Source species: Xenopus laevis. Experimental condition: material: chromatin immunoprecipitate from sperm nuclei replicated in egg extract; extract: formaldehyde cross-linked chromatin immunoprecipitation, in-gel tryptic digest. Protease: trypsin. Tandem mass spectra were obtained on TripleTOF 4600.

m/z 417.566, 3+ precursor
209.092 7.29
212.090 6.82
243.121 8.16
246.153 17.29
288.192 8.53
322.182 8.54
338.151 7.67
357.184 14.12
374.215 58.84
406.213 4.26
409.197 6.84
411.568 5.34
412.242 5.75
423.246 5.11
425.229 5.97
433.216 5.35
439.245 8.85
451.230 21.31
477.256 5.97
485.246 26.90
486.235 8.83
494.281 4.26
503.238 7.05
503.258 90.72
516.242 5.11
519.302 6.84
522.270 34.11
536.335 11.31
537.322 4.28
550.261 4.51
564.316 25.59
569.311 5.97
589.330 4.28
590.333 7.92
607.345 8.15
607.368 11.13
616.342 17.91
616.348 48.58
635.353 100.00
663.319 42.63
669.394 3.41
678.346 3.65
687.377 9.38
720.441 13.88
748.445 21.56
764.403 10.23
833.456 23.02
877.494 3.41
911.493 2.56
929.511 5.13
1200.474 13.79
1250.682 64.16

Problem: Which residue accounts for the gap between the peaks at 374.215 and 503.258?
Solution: It works out to 129.043, which fits glutamate (E) (residue mass 129.043).

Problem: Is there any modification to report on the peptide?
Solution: None to report.

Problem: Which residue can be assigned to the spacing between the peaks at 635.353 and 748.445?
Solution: The interval measures 113.092 and matches leucine or isoleucine (L/I), residue mass 113.084.

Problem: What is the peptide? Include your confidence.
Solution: IAHELALEQAR (0.99)

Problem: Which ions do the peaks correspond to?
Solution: 635.353 b6 | 503.258 y4 | 1250.682 p | 374.215 y3 | 485.246 y4-H2O | 564.316 b5 | 748.445 b7 | 451.230 b4 | 616.342 y5 | 246.153 y2 | 357.184 y3-NH3 | 720.441 a7 | 687.377 y6 | 439.245 b8 2+ | 486.235 y4-NH3 | 322.182 b3 | 569.311 y10 2+ | 433.216 b4-H2O | 411.568 p-H2O 3+ | 929.511 y8 | 877.494 b8 | 911.493 y8-H2O

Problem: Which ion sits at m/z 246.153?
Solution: The ion at m/z 246.153 is y2, corresponding to the last 2 residues (AR), charge 1+.

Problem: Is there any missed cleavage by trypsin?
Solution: None.

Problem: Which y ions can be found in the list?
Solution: y2, y3, y4, y5, y6, y8 and y10.